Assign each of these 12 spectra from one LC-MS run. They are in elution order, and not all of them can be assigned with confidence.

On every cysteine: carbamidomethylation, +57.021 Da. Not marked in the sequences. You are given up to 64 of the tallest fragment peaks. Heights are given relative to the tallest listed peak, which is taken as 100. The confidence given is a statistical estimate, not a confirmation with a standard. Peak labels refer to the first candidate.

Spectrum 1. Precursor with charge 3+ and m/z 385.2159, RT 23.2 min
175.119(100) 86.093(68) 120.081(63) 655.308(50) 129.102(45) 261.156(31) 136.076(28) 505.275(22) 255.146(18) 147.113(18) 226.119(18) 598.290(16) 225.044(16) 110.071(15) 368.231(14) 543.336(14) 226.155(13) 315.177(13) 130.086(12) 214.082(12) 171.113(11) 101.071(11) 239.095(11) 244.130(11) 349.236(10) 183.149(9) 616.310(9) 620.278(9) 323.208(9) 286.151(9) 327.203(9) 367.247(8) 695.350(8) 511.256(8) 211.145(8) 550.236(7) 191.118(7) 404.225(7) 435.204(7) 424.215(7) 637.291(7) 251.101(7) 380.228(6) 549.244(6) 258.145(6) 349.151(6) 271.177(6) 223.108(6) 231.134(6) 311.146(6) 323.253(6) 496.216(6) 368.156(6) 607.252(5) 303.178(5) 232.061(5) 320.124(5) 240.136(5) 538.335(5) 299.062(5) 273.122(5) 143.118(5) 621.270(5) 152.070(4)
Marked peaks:
101.071  Imm-Q
175.119  y1
226.155  b2
261.156  b5++
286.151  y2-NH3
303.178  y2
327.203  b3
404.225  y3
505.275  y4
616.310  y5-NH3
Call: KPTPPQTTQR, probability 99%

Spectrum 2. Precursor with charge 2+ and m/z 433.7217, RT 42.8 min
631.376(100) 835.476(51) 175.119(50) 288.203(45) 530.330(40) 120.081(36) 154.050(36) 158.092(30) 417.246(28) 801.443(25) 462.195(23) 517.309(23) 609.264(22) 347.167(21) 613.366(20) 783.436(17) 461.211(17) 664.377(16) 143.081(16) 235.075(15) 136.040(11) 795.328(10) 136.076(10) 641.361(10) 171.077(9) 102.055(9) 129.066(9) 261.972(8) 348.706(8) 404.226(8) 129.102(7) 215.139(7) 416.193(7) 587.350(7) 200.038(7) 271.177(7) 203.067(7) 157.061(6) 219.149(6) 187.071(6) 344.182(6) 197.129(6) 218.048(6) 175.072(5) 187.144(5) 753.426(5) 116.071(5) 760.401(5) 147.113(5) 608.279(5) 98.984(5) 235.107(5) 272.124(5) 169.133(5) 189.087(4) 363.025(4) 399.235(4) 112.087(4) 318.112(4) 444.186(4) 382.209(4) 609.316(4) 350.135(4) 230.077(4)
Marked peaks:
112.087  Imm-R-NH3
120.081  Imm-F
158.092  y1-NH3
175.072  a2
175.119  y1
203.067  b2
350.135  b3
517.309  y5
664.377  y6
Call: SDFVTAAR, probability 80%

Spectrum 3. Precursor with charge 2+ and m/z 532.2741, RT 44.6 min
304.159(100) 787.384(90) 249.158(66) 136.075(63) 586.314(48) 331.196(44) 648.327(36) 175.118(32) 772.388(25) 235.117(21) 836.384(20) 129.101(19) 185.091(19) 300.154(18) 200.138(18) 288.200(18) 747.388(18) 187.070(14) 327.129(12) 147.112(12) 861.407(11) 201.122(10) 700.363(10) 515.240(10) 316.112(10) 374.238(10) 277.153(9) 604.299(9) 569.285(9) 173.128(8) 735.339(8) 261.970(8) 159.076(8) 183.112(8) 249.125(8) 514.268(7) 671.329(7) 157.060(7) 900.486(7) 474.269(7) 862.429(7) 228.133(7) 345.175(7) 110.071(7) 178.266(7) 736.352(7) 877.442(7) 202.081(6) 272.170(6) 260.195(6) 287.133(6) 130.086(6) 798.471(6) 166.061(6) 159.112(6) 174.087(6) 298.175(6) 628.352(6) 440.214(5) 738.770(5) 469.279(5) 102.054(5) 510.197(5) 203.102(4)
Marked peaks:
129.101  y1-H2O
130.086  y1-NH3
136.075  Imm-Y
147.112  y1
249.158  a2
260.195  y2
277.153  b2
327.129  internal-NPD
374.238  y3
440.214  internal-PDNL
569.285  y5-NH3
586.314  y5
700.363  y6
787.384  y7
900.486  y8
Call: YISNPDNLK, probability 99%

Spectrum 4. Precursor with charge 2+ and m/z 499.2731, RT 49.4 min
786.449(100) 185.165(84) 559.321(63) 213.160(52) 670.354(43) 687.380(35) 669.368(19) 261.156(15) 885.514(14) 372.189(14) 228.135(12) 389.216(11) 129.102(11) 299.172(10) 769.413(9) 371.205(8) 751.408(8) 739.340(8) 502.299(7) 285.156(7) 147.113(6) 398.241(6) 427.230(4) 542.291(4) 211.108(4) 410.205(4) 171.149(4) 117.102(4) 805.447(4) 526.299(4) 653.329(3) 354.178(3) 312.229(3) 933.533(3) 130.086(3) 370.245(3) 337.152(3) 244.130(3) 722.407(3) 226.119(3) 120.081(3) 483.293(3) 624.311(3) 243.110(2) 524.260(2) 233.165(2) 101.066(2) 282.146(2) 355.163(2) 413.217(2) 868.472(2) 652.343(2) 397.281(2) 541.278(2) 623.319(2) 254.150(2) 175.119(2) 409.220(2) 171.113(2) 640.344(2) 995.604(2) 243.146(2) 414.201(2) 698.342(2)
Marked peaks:
129.102  y1-H2O
130.086  y1-NH3
147.113  y1
171.113  b2
243.146  y2-H2O
244.130  y2-NH3
261.156  y2
285.156  b3
371.205  y3-H2O
372.189  y3-NH3
389.216  y3
502.299  y4
Call: GLNPNLQNK, probability 90%

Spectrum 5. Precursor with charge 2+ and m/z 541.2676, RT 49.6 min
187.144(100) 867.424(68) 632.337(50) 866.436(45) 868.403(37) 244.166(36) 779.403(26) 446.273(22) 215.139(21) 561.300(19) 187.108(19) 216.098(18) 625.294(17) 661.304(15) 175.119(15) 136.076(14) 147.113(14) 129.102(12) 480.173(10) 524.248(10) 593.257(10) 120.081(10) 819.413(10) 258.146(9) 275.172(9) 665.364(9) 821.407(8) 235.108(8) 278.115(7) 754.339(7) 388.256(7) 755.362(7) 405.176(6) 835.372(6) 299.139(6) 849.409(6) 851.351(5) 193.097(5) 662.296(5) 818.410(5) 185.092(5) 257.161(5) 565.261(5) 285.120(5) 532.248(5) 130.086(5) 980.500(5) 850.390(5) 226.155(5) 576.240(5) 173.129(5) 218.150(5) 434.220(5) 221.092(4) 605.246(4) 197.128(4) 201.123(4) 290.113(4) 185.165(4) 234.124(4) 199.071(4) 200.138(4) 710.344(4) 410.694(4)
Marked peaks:
120.081  Imm-F
175.119  y1
199.071  b2-NH3
216.098  b2
285.120  b3-H2O
446.273  y4
561.300  y5
632.337  y6
779.403  y7
849.409  y8-NH3
866.436  y8
Call: TNSFADSAIR, probability 99%

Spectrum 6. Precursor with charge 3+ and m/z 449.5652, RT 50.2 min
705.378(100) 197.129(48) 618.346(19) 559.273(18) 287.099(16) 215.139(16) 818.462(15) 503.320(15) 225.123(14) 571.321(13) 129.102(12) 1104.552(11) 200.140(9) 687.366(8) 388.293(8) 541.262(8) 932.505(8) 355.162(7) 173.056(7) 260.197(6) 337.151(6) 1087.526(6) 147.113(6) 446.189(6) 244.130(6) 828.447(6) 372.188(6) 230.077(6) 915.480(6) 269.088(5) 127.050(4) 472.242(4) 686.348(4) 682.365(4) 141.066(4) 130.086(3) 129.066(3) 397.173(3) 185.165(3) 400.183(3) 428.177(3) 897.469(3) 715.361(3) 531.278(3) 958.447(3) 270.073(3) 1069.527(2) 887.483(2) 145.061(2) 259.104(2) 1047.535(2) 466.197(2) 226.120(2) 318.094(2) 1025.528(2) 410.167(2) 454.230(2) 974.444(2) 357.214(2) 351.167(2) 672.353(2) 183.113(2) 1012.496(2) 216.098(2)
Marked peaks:
129.102  y1-H2O
130.086  y1-NH3
145.061  internal-GD-CO
147.113  y1
173.056  internal-GD
215.139  a2
225.123  b2-H2O
230.077  internal-DN
244.130  internal-DK
260.197  y2
287.099  internal-GDN
318.094  internal-SDD
357.214  internal-DKL
388.293  y3
397.173  b4-H2O
400.183  internal-LGDN
446.189  internal-SDDK
472.242  internal-DDKL
503.320  y4
618.346  y5
687.366  y6-H2O
705.378  y6
818.462  y7
915.480  y8-NH3
932.505  y8
1047.535  y9
1087.526  y10-NH3
1104.552  y10
Call: ELGDNISDDKLK, probability 99%

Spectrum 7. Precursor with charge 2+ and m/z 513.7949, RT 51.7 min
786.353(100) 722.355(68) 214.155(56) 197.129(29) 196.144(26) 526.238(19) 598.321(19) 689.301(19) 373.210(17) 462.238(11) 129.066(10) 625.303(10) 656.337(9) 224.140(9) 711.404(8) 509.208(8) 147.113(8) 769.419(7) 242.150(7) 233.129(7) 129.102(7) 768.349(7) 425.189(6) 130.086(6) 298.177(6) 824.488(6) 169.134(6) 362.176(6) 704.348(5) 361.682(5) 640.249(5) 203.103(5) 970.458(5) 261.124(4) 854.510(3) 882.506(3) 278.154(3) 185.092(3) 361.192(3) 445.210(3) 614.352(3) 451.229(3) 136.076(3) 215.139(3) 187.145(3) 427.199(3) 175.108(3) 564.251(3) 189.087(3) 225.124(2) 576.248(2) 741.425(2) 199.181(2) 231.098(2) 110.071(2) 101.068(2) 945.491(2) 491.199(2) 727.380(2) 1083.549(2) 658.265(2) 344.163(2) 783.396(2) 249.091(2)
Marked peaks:
129.102  y1-H2O
130.086  y1-NH3
147.113  y1
175.108  a2
185.092  b2-H2O
203.103  b2
298.177  b3-H2O
373.210  y3
598.321  y5
711.404  y6
824.488  y7
Call: TTILPQPEK, probability 90%
Probable second peptide in the scan: QIPYTM(+15.99)MK/2 at m/z 514.25, with b2 242.150, y2 278.154, y3 425.189, y4 526.238, y5 689.301, y6 786.353

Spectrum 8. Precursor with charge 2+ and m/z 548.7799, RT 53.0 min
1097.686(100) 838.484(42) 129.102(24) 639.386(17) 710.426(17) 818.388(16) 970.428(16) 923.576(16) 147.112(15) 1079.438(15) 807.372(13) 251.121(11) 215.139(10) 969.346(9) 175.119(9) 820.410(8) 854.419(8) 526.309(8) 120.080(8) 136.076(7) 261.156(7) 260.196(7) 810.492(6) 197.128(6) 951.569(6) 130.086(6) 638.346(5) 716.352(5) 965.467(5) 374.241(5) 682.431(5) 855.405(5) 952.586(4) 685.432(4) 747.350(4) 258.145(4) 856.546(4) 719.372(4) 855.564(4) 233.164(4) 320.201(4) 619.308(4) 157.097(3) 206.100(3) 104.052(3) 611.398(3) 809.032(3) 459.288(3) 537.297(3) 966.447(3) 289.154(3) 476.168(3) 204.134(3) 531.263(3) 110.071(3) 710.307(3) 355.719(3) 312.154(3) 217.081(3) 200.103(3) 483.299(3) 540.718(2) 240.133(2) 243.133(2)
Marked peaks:
129.102  y1-H2O
130.086  y1-NH3
136.076  Imm-Y
147.112  y1
204.134  y2
215.139  a2
243.133  b2
261.156  y3
312.154  b3-H2O
374.241  y4
537.297  y5
638.346  y6
818.388  b7-H2O
854.419  y8
Call: EISETYLGGK, probability 99%

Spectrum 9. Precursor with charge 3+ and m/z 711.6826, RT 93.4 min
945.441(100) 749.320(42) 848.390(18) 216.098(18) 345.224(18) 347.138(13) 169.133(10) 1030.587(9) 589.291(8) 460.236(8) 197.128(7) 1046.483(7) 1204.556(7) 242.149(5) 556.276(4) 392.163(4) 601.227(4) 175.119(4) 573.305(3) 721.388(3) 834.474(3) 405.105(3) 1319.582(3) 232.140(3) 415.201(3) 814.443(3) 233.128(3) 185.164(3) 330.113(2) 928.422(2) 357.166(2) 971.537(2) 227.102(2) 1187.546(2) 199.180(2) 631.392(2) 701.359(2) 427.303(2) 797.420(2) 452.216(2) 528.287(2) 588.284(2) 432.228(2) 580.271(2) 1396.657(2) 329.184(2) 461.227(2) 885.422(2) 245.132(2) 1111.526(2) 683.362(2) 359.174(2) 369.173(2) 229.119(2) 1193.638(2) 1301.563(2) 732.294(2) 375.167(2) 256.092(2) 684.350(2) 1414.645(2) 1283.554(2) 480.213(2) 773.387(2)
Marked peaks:
169.133  internal-PV-CO
175.119  y1
197.128  internal-PV
216.098  b2
229.119  internal-LD
232.140  y2
242.149  internal-LQ
245.132  internal-ML
330.113  b3-NH3
345.224  y3
347.138  b3
359.174  internal-NML
375.167  y6++
405.105  internal-CED
556.276  b5-NH3
573.305  b5
589.291  y5
601.227  internal-PVCED
683.362  b6-H2O
701.359  b6
732.294  y6-NH3
749.320  y6
797.420  b7-NH3
814.443  b7
848.390  y7
928.422  y8-NH3
945.441  y8
1046.483  y9
1187.546  y11-NH3
1204.556  y11
1301.563  y12-H2O
1319.582  y12
1414.645  y13-H2O
Call: TNMLLQLDGTTPVCEDIGR, probability 99%
Probable second peptide in the scan: MPYPVITAMGTLK/2 at m/z 711.38, with b3 392.163, b5 588.284, y7 721.388, y8 834.474, y10 1030.587

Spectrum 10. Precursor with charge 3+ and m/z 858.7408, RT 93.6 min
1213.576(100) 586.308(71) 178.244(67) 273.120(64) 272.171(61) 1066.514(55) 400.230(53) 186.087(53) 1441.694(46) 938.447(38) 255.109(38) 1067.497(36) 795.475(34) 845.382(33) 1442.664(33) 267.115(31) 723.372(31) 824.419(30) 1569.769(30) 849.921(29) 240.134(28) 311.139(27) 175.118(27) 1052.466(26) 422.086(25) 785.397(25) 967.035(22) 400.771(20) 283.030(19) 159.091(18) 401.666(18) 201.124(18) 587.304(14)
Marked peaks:
159.091  Imm-W
175.118  y1
186.087  b2
255.109  b3-H2O
272.171  y2
273.120  b3
400.230  y3
586.308  y4
723.372  y5
785.397  y12++
824.419  y6
849.921  y13++
938.447  y7
1066.514  y8
1213.576  y9
1441.694  y11
1569.769  y12
Call: ANSMLEETEKDLFQNTHWQPR, probability 99%

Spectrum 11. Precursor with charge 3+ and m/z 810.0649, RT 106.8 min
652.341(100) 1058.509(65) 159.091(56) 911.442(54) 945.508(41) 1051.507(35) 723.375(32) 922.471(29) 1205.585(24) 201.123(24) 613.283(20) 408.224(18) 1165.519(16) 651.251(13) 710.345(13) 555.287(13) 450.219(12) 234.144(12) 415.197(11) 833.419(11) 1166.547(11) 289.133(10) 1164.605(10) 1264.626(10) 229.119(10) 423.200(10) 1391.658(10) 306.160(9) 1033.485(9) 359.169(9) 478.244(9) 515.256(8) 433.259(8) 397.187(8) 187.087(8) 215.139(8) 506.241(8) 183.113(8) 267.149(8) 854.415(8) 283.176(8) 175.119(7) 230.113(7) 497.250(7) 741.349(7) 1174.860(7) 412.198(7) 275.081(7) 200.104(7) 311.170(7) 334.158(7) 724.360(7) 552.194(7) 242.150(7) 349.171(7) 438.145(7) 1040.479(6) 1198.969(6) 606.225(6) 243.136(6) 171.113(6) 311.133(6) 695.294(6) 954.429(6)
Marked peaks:
159.091  Imm-W
230.113  b3
311.170  b4-H2O
359.169  internal-PFGG
408.224  y4
497.250  b5-H2O
515.256  b5
555.287  y5
652.341  y6
710.345  b7-H2O
723.375  y7
922.471  y9
1033.485  y10-H2O
1051.507  y10
1164.605  y11
1165.519  b10
Call: AGTVWVNCYNVLEAQAPFGGFK, probability 90%
Probable second peptide in the scan: EVWFFGLQYTDSK/2 at m/z 810.39, with y2 234.144, y3 349.171, b3 415.197, y4 450.219, y5 613.283, y7 854.415, y8 911.442, y9 1058.509, y11 1391.658

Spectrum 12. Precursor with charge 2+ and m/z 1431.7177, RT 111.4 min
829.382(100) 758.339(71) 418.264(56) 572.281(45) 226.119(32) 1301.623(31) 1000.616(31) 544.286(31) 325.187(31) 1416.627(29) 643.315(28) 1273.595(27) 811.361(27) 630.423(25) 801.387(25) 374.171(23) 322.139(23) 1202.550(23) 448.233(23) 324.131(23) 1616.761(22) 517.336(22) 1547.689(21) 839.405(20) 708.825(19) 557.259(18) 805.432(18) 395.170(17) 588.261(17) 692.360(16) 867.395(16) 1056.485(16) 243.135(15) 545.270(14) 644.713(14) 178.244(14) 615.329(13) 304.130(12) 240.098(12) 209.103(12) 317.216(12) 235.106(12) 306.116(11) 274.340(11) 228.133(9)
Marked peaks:
235.106  b2
243.135  internal-EI
317.216  y3
374.171  internal-PEF
418.264  y4
517.336  y5
544.286  a5
572.281  b5
588.261  internal-PEFVD
630.423  y6
643.315  b6
708.825  b13++
758.339  b7
801.387  a8
811.361  b8-H2O
829.382  b8
867.395  b16++
1000.616  y9
1202.550  b11
1273.595  b23++
1301.623  b12
1416.627  b13
1547.689  b14
Call: YAAIH(+15.99)ADAPEFVDMSVEQEILVTGIK, probability 99%

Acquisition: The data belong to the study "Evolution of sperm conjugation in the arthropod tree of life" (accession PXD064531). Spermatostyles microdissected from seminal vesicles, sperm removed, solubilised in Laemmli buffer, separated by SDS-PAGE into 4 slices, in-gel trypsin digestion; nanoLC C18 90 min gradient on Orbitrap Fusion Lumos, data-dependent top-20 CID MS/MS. Sample details: organism: Cuerna striata; material: spermatostyles (pooled from several males); extract: SDS-PAGE gel slice, in-gel tryptic digest; fraction: gel slice 3. Enzyme: trypsin. Instrument of acquisition: Orbitrap Fusion Lumos.